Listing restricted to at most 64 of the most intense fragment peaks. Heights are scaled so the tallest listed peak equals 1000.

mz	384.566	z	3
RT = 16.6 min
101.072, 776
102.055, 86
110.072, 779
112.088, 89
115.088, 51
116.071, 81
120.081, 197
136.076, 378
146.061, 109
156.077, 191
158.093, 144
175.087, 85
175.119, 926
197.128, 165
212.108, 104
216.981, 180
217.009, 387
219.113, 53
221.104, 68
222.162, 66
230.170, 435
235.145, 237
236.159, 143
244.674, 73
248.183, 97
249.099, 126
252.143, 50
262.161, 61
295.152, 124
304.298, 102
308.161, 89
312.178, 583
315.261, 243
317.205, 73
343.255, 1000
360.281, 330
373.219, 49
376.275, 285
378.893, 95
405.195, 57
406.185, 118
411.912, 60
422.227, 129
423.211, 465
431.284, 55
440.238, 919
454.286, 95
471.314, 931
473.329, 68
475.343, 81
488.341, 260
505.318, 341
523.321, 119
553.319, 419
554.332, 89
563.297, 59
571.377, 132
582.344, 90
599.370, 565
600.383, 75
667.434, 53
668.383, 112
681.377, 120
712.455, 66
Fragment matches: y1 +R at 175.119, y2 +H at 312.178, y3 +Q at 440.238, y4 +L at 553.319, y5 +Q at 681.377, b1 +(tmt)-I at 343.255, b2 +Q at 471.314, b3 +Q at 599.370, b4 +L at 712.455, y1-NH3 at 158.093, y2-NH3 at 295.152, y3-H2O at 422.227, y3-NH3 at 423.211, y3-NH3++ at 212.108, b2-NH3 at 454.286, b3-NH3 at 582.344, a1 at 315.261, a3 at 571.377, precursor-NH3+++ at 378.893, imm Q at 101.072, imm H at 110.072, imm R-NH3 at 112.088, tag ion at 230.170
Ranking:
1. (tmt)-IQQLQHR | 99%
Modified residues: a TMT 6/10/11-plex tag on the N-terminus
Elemental formula: C47[13C]4H87N16[15N]O13
Intensity explained: 63%
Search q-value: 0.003
Protein: Ral guanine nucleotide dissociation stimulator like 3 (Ralgdsl3, A0ABK0LCF5)

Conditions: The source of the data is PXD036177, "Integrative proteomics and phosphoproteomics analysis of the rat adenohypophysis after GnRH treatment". Sample species: Rattus norvegicus. Sample details: material: adenohypophysis; multiplexed conditions: negative control and GnRH (gonadorelin) treated. Proteolysis: trypsin. Instrument and fragmentation method: Q Exactive HF, HCD.